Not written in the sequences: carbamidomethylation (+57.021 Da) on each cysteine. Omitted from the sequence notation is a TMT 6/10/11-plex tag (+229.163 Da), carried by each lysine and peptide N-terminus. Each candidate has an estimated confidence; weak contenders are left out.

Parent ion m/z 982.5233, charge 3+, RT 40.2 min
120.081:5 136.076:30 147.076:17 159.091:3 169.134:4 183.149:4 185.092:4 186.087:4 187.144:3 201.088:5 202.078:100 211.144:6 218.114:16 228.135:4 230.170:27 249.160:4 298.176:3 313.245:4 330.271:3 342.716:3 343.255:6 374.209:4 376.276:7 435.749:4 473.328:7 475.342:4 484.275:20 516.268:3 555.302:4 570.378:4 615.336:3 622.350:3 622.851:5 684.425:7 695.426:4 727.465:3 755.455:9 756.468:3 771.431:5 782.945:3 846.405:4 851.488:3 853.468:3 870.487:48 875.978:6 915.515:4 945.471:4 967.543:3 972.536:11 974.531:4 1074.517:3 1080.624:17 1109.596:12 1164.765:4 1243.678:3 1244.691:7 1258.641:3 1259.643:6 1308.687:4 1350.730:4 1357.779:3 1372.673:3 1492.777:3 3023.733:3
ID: INLNADPIYLNAEDEEDKVIAQ
Estimated probability: 0.99
Not ruled out: none found
Modifications: only the fixed ones; Chemical formula: C124[13C]8H211N29[15N]2O44; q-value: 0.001; Observed mass: 2944.548 Da; Order taken from the database: N2-L3, L10-K18, V19-I20
Matched peaks:
136.076  imm. Y
147.076  y1
201.088  y2-17
218.114  y2
230.170  cleaved tag
343.255  b1
374.209  int PIY
570.378  b3
684.425  b4
727.465  a5
755.455  b5
853.468  b6-17
870.487  b6
967.543  b7
1080.624  b8
1243.678  b9
1258.641  b18^2+

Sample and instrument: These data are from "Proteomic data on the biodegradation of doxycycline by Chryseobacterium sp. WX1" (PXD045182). Sampled organism(s): Chryseobacterium sp. P567. The sample: strain: WX1; material: cells; time: 24 h; medium: doxycycline degradation medium. Proteolysis was carried out with trypsin. Mass spectrometer Orbitrap Exploris 480, fragmentation HCD.